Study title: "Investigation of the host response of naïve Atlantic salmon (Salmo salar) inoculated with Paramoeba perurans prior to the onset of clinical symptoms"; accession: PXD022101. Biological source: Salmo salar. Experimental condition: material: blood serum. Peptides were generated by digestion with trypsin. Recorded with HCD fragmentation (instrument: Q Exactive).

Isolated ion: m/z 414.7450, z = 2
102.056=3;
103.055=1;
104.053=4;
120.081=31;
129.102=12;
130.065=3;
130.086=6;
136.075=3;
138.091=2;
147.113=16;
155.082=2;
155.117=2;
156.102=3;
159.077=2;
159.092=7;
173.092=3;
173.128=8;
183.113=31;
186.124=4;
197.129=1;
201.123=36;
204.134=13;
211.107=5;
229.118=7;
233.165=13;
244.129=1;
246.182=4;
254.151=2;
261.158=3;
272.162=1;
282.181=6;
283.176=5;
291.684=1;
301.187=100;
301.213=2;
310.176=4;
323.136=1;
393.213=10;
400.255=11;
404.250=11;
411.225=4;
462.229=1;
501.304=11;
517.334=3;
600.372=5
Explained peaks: 147.113 = y1 +K, 204.134 = y2 +G, 301.187 = y3 +P, 400.255 = y4 +V, 501.304 = y5 +T, 600.372 = y6 +V, 229.118 = b2 +EV, 129.102 = y1-H2O, 130.086 = y1-NH3, 186.124 = y2-H2O, 283.176 = y3-H2O, 291.684 = y6-H2O²⁺, 211.107 = b2-H2O, 310.176 = b3-H2O, 411.225 = b4-H2O, 102.056 = a1, 201.123 = a2, 155.082 = internal-PG, 197.129 = internal-VP, 254.151 = internal-VPG
Match: EVVTVPGK
Reliability: high, 99%
Elemental formula: C37H65N9O12
Calculated monoisotopic mass: 827.4753 Da
Precursor error: +0.2 ppm
Backbone bonds with an ion: 6 of 7
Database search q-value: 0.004
Source protein: Complement C4-B (LOC106581002, A0A1S3NRS7)
Protein positions: 881-888
Protein's organism: Salmo salar